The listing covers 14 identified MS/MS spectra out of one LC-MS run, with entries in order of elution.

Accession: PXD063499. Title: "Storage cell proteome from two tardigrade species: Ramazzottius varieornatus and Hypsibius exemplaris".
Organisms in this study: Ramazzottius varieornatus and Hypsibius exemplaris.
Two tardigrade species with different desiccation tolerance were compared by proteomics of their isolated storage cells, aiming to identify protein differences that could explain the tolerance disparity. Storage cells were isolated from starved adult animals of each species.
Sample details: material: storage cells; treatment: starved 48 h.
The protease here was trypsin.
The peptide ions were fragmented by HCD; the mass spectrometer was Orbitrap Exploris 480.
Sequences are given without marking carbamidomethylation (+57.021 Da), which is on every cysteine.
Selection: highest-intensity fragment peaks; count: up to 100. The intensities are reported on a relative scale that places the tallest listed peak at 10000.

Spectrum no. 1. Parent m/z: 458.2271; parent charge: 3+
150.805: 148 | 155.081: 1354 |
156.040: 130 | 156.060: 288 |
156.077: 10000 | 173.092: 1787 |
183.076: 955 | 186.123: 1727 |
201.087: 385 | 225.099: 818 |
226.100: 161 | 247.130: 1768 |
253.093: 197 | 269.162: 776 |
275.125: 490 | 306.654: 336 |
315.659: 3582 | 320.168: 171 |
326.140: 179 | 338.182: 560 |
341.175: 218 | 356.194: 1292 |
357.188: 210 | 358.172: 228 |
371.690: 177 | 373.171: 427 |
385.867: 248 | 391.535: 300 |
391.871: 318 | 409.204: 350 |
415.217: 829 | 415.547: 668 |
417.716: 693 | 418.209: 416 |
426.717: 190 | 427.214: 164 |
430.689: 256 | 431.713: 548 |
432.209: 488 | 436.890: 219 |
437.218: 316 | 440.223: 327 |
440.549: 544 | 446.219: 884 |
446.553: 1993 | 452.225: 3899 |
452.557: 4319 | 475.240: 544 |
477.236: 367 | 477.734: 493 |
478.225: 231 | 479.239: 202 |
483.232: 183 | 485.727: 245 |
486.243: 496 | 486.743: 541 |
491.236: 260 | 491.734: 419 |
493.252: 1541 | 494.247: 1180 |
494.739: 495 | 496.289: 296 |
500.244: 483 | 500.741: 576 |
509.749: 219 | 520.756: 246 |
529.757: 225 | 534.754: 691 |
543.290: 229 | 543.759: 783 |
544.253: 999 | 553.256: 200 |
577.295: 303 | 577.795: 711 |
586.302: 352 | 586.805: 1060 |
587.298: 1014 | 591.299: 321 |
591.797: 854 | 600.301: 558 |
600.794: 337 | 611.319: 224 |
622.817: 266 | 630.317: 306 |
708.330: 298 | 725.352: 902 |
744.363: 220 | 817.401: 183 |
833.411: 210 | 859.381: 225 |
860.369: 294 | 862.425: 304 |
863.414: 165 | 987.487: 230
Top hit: EAGKKNDHHSIH (secure)
Fragment matches: 156.08 is y1 | 452.56 is precursor-NH3³⁺ | 452.23 is precursor-H2O³⁺ | 315.66 is y5²⁺ | 173.09 is a2 | 247.13 is y4²⁺ | 186.12 is internal GK | 493.25 is y4 | 356.19 is y3 | 494.25 is y8²⁺ | 586.81 is y10²⁺ | 544.25 is b10-NH3²⁺ | 183.08 is b2-H2O | 725.35 is b7-H2O | 415.22 is y11³⁺ | 225.10 is internal HS | 543.76 is b10-H2O²⁺ | 269.16 is y2 | 577.80 is y10-H2O²⁺ | 500.74 is b9-NH3²⁺ | 338.18 is y3-H2O | 600.30 is b11-H2O²⁺ | 431.71 is b8-H2O²⁺ | 475.24 is y4-H2O | 275.13 is internal HH | 432.21 is b8-NH3²⁺ | 500.24 is b9-H2O²⁺ | 373.17 is y6²⁺ | 201.09 is b2 | 600.79 is b11-NH3²⁺ | 306.65 is y5-H2O²⁺ | 391.87 is y10³⁺ isotope | 630.32 is y5 | 862.43 is b8-H2O | 391.54 is y10³⁺ | 496.29 is b5-H2O | 485.73 is y8-NH3²⁺ | 987.49 is y8 | 358.17 is internal KND | 859.38 is y7 | 611.32 is b6-NH3 | 253.09 is internal DH | 863.41 is b8-NH3

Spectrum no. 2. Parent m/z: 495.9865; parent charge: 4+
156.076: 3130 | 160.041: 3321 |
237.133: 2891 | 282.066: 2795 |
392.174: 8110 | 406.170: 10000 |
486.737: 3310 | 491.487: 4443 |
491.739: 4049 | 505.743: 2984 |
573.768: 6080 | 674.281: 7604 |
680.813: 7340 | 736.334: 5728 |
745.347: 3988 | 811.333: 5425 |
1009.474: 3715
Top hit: ERDESGHVVHVDEHAHK (probable)
Fragment matches: 406.17 is b7²⁺ | 674.28 is b6 | 680.81 is b12²⁺ | 573.77 is b10²⁺ | 736.33 is y6 | 811.33 is b7 | 491.49 is precursor-H2O⁴⁺ | 491.74 is precursor-NH3⁴⁺ | 745.35 is b13²⁺ | 1009.47 is b9 | 486.74 is y8²⁺ | 237.13 is internal HV

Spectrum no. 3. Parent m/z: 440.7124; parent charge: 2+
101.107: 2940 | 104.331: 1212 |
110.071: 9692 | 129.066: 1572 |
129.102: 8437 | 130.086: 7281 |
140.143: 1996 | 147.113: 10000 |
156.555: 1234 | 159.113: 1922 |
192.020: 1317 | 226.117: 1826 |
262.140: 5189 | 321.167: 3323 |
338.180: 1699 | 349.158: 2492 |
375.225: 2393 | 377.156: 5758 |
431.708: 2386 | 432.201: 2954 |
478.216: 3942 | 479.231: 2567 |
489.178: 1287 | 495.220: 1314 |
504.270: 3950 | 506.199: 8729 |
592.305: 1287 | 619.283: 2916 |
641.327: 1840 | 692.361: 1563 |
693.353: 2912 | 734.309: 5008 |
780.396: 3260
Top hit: [-17.0265]-QQHELDK (secure)
Fragment matches: 147.11 is y1 | 110.07 is Imm-H | 506.20 is b4 | 129.10 is y1-H2O | 130.09 is y1-NH3 | 377.16 is b3 | 262.14 is y2 | 734.31 is b6 | 504.27 is y4 | 321.17 is y5²⁺ | 432.20 is precursor-NH3²⁺ | 101.11 is Imm-K | 619.28 is b5 | 349.16 is a3 | 375.23 is y3 | 431.71 is precursor-H2O²⁺ | 641.33 is y5 | 495.22 is internal HELD | 489.18 is b4-NH3

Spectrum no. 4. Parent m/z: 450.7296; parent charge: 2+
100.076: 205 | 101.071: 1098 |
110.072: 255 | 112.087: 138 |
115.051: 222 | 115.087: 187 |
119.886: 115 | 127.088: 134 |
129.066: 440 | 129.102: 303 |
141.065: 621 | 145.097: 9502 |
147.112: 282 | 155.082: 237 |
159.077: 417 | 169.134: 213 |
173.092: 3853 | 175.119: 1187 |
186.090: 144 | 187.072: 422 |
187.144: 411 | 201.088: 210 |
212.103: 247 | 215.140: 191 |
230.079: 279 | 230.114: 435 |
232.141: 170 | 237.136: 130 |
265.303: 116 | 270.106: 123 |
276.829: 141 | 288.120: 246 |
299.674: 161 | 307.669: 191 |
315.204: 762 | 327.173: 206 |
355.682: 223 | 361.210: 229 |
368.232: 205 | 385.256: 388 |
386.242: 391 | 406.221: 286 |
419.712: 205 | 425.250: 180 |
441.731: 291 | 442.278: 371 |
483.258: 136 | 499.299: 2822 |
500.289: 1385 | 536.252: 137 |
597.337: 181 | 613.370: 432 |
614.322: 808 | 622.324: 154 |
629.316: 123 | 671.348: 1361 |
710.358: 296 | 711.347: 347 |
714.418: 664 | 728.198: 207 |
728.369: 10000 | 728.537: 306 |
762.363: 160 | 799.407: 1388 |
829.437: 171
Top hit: TAGGDGGPLR (secure)
Fragment matches: 728.37 is y8 | 145.10 is a2 | 173.09 is b2 | 499.30 is y5 | 799.41 is y9 | 671.35 is y7 | 175.12 is y1 | 101.07 is internal AG-CO | 614.32 is y6 | 129.07 is internal AG | 230.11 is b3 | 385.26 is y3 | 442.28 is y4 | 711.35 is y8-NH3 | 710.36 is y8-H2O | 230.08 is internal GGD | 212.10 is b3-H2O | 155.08 is b2-H2O | 355.68 is y8-H2O²⁺ | 115.05 is internal GG | 327.17 is y7-H2O²⁺ | 368.23 is y3-NH3 | 307.67 is y6²⁺ | 425.25 is y4-NH3 | 112.09 is Imm-R-NH3

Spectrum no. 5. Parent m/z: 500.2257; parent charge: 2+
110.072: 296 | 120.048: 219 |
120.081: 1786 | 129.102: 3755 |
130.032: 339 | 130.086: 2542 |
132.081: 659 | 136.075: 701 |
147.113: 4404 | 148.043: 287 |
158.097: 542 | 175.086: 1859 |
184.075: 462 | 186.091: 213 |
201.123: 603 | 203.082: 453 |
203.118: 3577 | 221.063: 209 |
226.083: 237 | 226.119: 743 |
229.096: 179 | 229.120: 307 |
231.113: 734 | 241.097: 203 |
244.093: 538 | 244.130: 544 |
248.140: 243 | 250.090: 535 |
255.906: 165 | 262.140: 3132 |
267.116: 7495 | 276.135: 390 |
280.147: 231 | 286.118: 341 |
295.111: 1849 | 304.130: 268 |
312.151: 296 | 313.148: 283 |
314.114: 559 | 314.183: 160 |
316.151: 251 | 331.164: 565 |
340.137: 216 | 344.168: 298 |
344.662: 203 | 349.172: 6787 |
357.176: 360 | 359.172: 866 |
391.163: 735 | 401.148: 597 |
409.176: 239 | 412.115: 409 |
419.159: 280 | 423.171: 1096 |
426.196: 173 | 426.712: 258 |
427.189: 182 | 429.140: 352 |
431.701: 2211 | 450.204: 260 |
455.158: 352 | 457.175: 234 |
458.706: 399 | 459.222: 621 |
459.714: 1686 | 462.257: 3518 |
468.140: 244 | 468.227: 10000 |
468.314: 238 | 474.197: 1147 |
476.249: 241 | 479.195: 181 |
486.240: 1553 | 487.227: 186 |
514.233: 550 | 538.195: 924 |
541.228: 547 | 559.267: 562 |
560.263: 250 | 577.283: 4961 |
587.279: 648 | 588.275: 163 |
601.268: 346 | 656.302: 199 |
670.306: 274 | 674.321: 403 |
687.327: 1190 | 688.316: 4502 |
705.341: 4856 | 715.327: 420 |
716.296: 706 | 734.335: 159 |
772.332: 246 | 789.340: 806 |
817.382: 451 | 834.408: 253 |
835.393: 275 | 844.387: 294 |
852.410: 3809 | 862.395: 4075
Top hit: M[+15.9949]FQDISDK (secure)
Fragment matches: 468.23 is precursor-CH4SO²⁺ | 267.12 is a2 | 349.17 is y3 | 577.28 is y5 | 705.34 is y6 | 688.32 is y6-NH3 | 147.11 is y1 | 852.41 is y7 | 129.10 is y1-H2O | 462.26 is y4 | 262.14 is y2 | 130.09 is y1-NH3 | 295.11 is b2 | 120.08 is Imm-F | 687.33 is y6-H2O | 474.20 is b4-CH4SO | 423.17 is b3 | 538.20 is b4 | 359.17 is b3-CH4SO | 789.34 is b7-CH4SO | 391.16 is internal FQD | 231.11 is b2-CH4SO | 587.28 is b5-CH4SO | 201.12 is internal IS | 331.16 is y3-H2O | 559.27 is y5-H2O | 244.13 is y2-H2O | 244.09 is internal QD | 276.14 is internal FQ | 357.18 is internal QDI | 229.12 is internal DI | 344.17 is y6-H2O²⁺ | 426.71 is y7²⁺ | 834.41 is y7-H2O | 316.15 is internal DIS | 248.14 is internal FQ-CO | 120.05 is a1 | 344.66 is y6-NH3²⁺

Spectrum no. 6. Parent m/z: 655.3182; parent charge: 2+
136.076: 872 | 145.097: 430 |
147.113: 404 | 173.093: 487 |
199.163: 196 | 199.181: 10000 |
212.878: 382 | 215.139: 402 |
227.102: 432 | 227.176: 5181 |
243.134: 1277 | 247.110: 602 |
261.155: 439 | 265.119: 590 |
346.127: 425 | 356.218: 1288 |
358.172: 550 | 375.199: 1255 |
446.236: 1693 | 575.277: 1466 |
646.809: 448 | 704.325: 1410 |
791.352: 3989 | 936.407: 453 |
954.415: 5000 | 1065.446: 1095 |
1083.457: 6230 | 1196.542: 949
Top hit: LLEYSEEANNK (secure)
Fragment matches: 199.18 is a2 | 1083.46 is y9 | 227.18 is b2 | 954.42 is y8 | 791.35 is y7 | 446.24 is y4 | 575.28 is y5 | 704.33 is y6 | 356.22 is b3 | 243.13 is internal LE | 375.20 is y3 | 1065.45 is y9-H2O | 1196.54 is y10 | 136.08 is Imm-Y | 358.17 is y3-NH3 | 936.41 is y8-H2O | 646.81 is precursor-NH3²⁺ | 261.16 is y2 | 346.13 is internal SEE | 147.11 is y1 | 215.14 is internal LE-CO

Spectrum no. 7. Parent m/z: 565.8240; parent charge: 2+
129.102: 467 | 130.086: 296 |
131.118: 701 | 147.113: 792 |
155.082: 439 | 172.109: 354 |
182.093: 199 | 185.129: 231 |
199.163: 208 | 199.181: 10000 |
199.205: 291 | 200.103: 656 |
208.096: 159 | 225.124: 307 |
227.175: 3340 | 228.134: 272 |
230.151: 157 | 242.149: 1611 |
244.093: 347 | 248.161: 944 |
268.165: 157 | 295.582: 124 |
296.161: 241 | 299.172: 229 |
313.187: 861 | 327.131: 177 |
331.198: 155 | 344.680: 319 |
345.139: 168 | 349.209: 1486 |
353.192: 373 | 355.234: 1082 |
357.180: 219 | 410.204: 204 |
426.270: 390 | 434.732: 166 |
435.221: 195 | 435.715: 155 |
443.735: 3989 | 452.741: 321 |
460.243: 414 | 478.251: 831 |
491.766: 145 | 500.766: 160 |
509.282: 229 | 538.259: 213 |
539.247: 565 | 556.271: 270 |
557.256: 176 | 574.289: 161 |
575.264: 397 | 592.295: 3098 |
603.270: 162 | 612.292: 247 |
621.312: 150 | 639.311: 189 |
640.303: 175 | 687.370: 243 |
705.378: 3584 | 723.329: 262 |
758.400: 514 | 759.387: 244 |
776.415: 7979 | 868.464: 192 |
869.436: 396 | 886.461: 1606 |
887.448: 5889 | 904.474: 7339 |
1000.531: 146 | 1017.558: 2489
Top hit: ILQALNETTK (secure)
Fragment matches: 199.18 is a2 | 776.42 is y7 | 904.47 is y8 | 887.45 is y8-NH3 | 443.74 is y8-H2O²⁺ | 705.38 is y6 | 227.18 is b2 | 592.30 is y5 | 1017.56 is y9 | 242.15 is internal LQ | 886.46 is y8-H2O | 349.21 is y3 | 355.23 is b3 | 248.16 is y2 | 313.19 is internal LQA | 478.25 is y4 | 147.11 is y1 | 200.10 is internal QA | 758.40 is y7-H2O | 129.10 is y1-H2O | 460.24 is y4-H2O | 575.26 is y5-NH3 | 426.27 is b4 | 353.19 is y6²⁺ | 172.11 is internal QA-CO | 244.09 is internal NE | 452.74 is y8²⁺ | 344.68 is y6-NH3²⁺ | 130.09 is y1-NH3 | 228.13 is internal LN | 759.39 is y7-NH3 | 687.37 is y6-H2O | 185.13 is internal AL | 509.28 is y9²⁺ | 299.17 is internal ALN | 357.18 is internal LNE | 327.13 is internal NET-H2O | 345.14 is internal NET | 574.29 is y5-H2O | 500.77 is y9-NH3²⁺ | 230.15 is y2-H2O | 331.20 is y3-H2O | 1000.53 is y9-NH3

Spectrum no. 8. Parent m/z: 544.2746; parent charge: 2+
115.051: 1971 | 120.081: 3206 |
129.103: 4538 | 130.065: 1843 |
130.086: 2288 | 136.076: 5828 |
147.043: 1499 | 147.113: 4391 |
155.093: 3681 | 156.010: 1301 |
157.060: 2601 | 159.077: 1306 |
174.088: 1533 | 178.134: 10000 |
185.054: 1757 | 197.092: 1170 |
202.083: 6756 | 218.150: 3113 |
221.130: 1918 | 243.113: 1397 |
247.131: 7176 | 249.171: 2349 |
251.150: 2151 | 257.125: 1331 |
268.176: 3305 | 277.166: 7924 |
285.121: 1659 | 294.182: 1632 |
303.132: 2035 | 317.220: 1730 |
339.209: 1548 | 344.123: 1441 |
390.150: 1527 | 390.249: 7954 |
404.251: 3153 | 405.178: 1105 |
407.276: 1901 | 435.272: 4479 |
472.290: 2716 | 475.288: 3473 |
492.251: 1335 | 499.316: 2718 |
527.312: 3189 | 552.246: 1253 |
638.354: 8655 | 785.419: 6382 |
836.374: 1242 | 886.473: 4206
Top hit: SNTFYASVAK (secure)
Fragment matches: 638.35 is y6 | 202.08 is b2 | 785.42 is y7 | 136.08 is Imm-Y | 129.10 is y1-H2O | 147.11 is y1 | 886.47 is y8 | 475.29 is y5 | 120.08 is Imm-F | 404.25 is y4 | 218.15 is y2 | 130.09 is y1-NH3 | 303.13 is b3 | 185.05 is b2-NH3 | 317.22 is y3 | 285.12 is b3-H2O | 174.09 is a2 | 492.25 is y9-NH3²⁺ | 159.08 is internal AS

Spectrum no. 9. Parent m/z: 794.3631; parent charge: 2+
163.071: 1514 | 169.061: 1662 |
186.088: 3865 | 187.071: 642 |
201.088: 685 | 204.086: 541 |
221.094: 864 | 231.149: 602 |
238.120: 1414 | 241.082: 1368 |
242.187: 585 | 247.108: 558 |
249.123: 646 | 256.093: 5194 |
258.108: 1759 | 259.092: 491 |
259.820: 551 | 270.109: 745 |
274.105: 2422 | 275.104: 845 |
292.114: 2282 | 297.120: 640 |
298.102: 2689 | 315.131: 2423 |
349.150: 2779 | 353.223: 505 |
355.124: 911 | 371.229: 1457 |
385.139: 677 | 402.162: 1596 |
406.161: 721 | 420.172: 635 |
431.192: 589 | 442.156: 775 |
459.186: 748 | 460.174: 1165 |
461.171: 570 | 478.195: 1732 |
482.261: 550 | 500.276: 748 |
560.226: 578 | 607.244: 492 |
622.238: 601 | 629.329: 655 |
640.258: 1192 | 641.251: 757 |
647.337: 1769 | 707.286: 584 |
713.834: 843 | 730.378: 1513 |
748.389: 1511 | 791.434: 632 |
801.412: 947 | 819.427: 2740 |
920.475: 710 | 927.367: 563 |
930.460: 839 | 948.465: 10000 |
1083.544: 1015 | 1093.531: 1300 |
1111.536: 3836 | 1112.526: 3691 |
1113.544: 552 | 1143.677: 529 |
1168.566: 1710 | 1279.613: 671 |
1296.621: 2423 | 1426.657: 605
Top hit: KLEEFTAEYGQEGS (secure)
Fragment matches: 948.47 is b8 | 186.09 is internal GQ | 1111.54 is b9 | 349.15 is internal YGQ | 819.43 is b7 | 315.13 is internal GQE | 1296.62 is b11 | 274.11 is y3-H2O | 292.11 is y3 | 647.34 is b5 | 258.11 is internal QE | 478.20 is internal EYGQ | 1168.57 is b10 | 169.06 is internal EG-H2O | 402.16 is y4-H2O | 163.07 is y2 | 730.38 is b6-H2O | 748.39 is b6 | 371.23 is b3 | 241.08 is internal EE-H2O | 1093.53 is b9-H2O | 640.26 is y6 | 460.17 is y5-NH3 | 1083.54 is a9 | 801.41 is b7-H2O | 221.09 is internal YG | 930.46 is b8-H2O | 459.19 is y5-H2O | 500.28 is b4 | 406.16 is internal EEF | 920.48 is a8 | 201.09 is internal AE | 629.33 is b5-H2O | 249.12 is internal FT | 187.07 is internal EG | 297.12 is internal GQE-H2O | 420.17 is y4 | 791.43 is a7 | 622.24 is y6-H2O | 242.19 is b2 | 482.26 is b4-H2O | 353.22 is b3-H2O | 259.09 is internal EE

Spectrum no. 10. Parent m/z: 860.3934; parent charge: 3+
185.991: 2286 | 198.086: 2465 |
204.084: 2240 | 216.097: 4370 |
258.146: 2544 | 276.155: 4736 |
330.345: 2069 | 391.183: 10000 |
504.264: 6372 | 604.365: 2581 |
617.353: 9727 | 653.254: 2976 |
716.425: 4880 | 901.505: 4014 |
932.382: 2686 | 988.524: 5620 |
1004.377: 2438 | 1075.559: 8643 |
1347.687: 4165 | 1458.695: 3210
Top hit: TSGPM[+15.9949]YFM[+15.9949]GVEGGGTSSNAVLLDEK (probable)
Fragment matches: 391.18 is y3 | 617.35 is y5 | 1075.56 is y10 | 504.26 is y4 | 988.52 is y9 | 716.43 is y6 | 276.16 is y2 | 216.10 is internal GGT | 1347.69 is y14 | 901.51 is y8 | 1458.70 is y15-H2O | 653.25 is b6 | 258.15 is y2-H2O | 198.09 is internal GGT-H2O | 1004.38 is b9

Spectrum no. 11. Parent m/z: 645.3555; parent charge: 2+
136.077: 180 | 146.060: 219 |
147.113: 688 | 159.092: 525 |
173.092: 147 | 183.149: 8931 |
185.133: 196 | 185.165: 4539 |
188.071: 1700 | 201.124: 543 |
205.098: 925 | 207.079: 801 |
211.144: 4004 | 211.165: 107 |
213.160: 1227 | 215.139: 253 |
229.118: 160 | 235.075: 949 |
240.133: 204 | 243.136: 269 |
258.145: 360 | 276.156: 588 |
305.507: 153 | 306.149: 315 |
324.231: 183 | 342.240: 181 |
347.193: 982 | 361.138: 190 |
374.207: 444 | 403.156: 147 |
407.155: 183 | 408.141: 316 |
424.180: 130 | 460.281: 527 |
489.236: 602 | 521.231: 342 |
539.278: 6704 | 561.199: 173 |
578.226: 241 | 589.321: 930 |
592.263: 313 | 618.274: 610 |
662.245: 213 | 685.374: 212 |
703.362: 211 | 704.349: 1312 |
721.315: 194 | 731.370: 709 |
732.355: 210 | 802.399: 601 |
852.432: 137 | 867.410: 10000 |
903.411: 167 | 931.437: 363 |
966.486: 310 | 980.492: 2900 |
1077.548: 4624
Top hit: LVPIYDELAEK (secure)
Fragment matches: 867.41 is y7 | 183.15 is internal PI-CO | 539.28 is y9²⁺ | 1077.55 is y9 | 185.17 is a2 | 211.14 is internal PI | 980.49 is y8 | 704.35 is y6 | 213.16 is b2 | 347.19 is y3 | 589.32 is y5 | 147.11 is y1 | 618.27 is internal PIYDE | 489.24 is internal PIYD | 276.16 is y2 | 460.28 is y4 | 374.21 is internal PIY | 258.15 is y2-H2O | 408.14 is internal YDE | 243.14 is internal EL | 215.14 is internal EL-CO | 136.08 is Imm-Y

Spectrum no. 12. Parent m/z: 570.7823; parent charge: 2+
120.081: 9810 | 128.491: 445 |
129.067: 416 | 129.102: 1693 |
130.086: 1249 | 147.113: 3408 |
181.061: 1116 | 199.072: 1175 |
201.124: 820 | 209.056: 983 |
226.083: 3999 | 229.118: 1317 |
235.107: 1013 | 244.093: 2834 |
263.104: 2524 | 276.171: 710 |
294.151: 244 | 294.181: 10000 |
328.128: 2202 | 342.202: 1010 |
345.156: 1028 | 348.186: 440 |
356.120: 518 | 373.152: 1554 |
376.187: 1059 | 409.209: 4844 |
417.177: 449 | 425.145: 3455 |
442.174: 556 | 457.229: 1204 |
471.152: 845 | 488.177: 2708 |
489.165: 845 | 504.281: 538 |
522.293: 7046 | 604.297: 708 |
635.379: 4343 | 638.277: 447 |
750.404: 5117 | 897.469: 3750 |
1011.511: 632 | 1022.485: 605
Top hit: ENFDILDFK (secure)
Fragment matches: 294.18 is y2 | 120.08 is Imm-F | 522.29 is y4 | 750.40 is y6 | 409.21 is y3 | 635.38 is y5 | 226.08 is b2-H2O | 897.47 is y7 | 147.11 is y1 | 244.09 is b2 | 488.18 is b4-H2O | 263.10 is internal FD | 129.10 is y1-H2O | 373.15 is b3-H2O | 229.12 is internal DI | 130.09 is y1-NH3 | 457.23 is internal DILD | 376.19 is internal FDI | 235.11 is internal FD-CO | 342.20 is internal DIL | 489.17 is b4-NH3 | 201.12 is internal DI-CO | 276.17 is y2-H2O | 1011.51 is y8 | 504.28 is y4-H2O

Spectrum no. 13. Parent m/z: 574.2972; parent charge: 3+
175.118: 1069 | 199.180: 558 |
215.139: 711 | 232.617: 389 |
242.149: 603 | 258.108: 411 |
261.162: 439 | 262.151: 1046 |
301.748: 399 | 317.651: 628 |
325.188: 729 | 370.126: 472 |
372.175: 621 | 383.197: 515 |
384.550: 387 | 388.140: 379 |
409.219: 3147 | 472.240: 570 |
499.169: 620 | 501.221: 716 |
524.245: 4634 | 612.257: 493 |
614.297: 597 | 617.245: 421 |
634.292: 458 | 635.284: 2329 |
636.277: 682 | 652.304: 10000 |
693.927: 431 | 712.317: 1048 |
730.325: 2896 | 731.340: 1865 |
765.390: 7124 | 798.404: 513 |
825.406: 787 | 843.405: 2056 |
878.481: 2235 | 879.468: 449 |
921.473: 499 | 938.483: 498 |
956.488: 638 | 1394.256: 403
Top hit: LTQEEELLLQDFSR (secure)
Fragment matches: 652.30 is y5 | 765.39 is y6 | 524.25 is y4 | 409.22 is y3 | 730.33 is b6 | 635.28 is y5-NH3 | 878.48 is y7 | 843.41 is b7 | 175.12 is y1 | 712.32 is b6-H2O | 262.15 is y2 | 825.41 is b7-H2O | 325.19 is b3-H2O | 501.22 is internal EEEL | 215.14 is b2 | 956.49 is b8 | 317.65 is y5-H2O²⁺ | 372.18 is internal EEL | 242.15 is internal LQ | 472.24 is b4 | 383.20 is y6²⁺ | 938.48 is b8-H2O | 634.29 is y5-H2O | 258.11 is internal QE

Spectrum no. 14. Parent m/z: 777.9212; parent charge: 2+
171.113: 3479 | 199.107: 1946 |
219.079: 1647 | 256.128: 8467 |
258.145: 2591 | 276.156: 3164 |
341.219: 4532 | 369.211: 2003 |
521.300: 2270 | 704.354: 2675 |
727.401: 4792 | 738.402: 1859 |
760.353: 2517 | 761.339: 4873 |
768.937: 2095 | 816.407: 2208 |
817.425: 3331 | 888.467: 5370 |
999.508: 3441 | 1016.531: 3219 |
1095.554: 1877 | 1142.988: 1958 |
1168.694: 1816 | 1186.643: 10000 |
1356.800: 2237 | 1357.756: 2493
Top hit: TPGIGLQAIEDAIEK (secure)
Fragment matches: 1186.64 is y11 | 256.13 is b3 | 888.47 is y8 | 727.40 is y14²⁺ | 341.22 is a4 | 171.11 is a2 | 999.51 is y9-NH3 | 817.43 is y7 | 1016.53 is y9 | 276.16 is y2 | 704.35 is y6 | 258.15 is y2-H2O | 521.30 is b6-H2O | 369.21 is b4 | 199.11 is b2 | 1095.55 is b11 | 738.40 is b8